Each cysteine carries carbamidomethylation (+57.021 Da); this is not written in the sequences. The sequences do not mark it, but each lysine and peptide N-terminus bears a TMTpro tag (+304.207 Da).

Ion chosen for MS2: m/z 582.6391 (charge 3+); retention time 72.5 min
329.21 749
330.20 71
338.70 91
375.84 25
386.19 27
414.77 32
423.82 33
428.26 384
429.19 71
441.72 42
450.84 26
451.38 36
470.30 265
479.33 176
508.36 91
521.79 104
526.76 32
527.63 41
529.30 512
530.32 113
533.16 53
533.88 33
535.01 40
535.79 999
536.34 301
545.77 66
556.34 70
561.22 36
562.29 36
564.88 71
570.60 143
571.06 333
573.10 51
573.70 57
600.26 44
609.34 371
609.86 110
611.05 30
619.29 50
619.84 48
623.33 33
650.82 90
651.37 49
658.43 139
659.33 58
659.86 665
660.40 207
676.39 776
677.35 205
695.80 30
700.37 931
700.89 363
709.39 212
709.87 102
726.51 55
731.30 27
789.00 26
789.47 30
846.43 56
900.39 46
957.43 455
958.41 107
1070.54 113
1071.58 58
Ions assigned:
- y3 +PGR, 329.21
- y4 +V, 428.26
- y5 +T, 529.30
- y6 +F, 676.39
- y6 2+, 338.70
- y7 +I, 789.47
- y8 +G, 846.43
- y8 2+, 423.82
- b3 +YEE, 726.51
- b5 +SS, 900.39
- b6 +G, 957.43
- b6 2+, 479.33
- b7 +I, 1070.54
- b7 2+, 535.79
- b8 2+ +F, 609.34
- b9 2+ +T, 659.86
- b10 2+ +V, 709.39
- b6-H2O 2+, 470.30
- b9-H2O 2+, 650.82
- b10-H2O 2+, 700.37
- y4 isotope, 429.19
- y5 isotope, 530.32
- y6 isotope, 677.35
- b6 isotope, 958.41
- b7 isotope, 1071.58
Suggested sequence: YEESSGIFTVPGR (99%)
Mods: only the fixed ones
Intensity explained: 71%
Bonds covered: 7 of 12
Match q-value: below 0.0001
Protein: Neopullulanase / Maltodextrin glucosidase (KY5_2221c, A0A291Q692)
Protein positions: 884-896
Precursor neutral mass: 1744.895 Da

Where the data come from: The sample originates from Streptomyces formicae. Recorded for this sample: material: whole-cell biomass; medium: SFM agar; time: 5 days growth. The proteins had been digested by trypsin. Acquisition details: instrument Orbitrap Eclipse, fragmentation CID. Fragment masses are of low resolution, good to about 0.5 m/z.